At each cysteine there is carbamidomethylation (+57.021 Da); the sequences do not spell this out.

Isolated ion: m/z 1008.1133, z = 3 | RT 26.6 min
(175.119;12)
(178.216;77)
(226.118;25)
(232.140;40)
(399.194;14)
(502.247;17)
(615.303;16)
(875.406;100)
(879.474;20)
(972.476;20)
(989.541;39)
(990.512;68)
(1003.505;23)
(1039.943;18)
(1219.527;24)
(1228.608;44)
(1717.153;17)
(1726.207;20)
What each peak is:
175.119 → y(1)
226.118 → int. PQ
232.140 → y(2)
502.247 → y(9)++
875.406 → y(8)
1003.505 → y(9)
1039.943 → y(19)++
1228.608 → y(11)
Shortlist:
* VDQDKDKDCSLDCAGSPQKPLCASDGR: 60%
Measured neutral mass: 3021.318 Da

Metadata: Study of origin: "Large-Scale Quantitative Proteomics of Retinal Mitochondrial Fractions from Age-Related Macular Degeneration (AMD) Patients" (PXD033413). Derived from Homo sapiens. Recorded for this sample: material: retinal pigment epithelium, organelle-enriched fraction; clinical group: early AMD (Minnesota Grading System stage 2). Digested with trypsin. The measurements were made on Orbitrap Fusion Lumos.